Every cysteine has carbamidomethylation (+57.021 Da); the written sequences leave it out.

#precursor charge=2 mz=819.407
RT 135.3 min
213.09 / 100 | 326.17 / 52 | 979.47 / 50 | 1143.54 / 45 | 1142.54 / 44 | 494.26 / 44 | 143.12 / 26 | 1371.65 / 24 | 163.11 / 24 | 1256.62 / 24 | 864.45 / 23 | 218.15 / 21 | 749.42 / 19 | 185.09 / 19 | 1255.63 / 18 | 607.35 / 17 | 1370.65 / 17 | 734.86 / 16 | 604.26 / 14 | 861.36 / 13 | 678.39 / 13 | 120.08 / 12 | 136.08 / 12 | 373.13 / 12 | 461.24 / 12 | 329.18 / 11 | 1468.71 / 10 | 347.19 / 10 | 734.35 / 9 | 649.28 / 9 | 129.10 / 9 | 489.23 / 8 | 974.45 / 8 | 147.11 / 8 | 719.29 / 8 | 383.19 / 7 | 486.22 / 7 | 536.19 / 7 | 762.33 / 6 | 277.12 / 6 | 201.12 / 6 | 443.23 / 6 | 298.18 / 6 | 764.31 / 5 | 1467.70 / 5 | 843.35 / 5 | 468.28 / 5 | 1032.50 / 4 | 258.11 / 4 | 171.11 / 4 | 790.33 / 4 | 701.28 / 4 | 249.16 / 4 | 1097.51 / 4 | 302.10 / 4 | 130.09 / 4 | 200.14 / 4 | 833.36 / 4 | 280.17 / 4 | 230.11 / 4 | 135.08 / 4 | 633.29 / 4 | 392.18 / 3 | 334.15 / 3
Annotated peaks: 147.11 y1; 218.15 y2; 347.19 y3; 494.26 y4; 607.35 y5; 678.39 y6; 749.42 y7; 864.45 y8; 979.47 y9; 1142.54 y10; 1255.63 y11; 1370.65 y12; 1467.70 y13; 734.35 y13^2+; 171.11 b2; 383.19 b4; 129.10 y1-H2O; 130.09 y1-NH3; 200.14 y2-H2O; 201.12 y2-NH3; 329.18 y3-H2O; 143.12 a2; 185.09 int(PD-CO); 213.09 int(PD); 258.11 int(DAA); 277.12 int(FE); 302.10 int(DDA); 326.17 int(IPD); 373.13 int(DDAA); 392.18 int(DLY); 461.24 int(AIFE); 489.23 int(PDLY); 604.26 int(PDLYD); 719.29 int(PDLYDD); 120.08 immonium F; 136.08 immonium Y; 734.86 y13^2+ M+1; 1143.54 y10 M+1; 1256.62 y11 M+1; 1371.65 y12 M+1
Best match: GIPDLYDDAAIFEAK
Confidence in the match: confident
Close rivals: none in contention
Formula: C75H112N16O25
Calculated monoisotopic mass: 1636.7985 Da
Share of listed intensity explained: 83%
Cleavages seen: 13 of 14
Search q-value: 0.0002
Taxon: Homo sapiens
Precursor neutral mass: 1636.799 Da

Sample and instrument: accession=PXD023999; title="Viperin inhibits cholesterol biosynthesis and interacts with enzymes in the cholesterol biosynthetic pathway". Sample: Homo sapiens. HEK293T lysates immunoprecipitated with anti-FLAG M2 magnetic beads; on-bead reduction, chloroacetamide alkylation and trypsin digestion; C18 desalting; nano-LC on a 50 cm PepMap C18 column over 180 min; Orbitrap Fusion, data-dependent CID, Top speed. Sample conditions: strain: HEK293T; material: cells; genotype: 3x-FLAG-viperin overexpression; treatment: anti-FLAG pull-down; extract: anti-FLAG immunoprecipitation. Digestion protease: trypsin. Peptides were fragmented with HCD and the spectra were recorded on Orbitrap Fusion.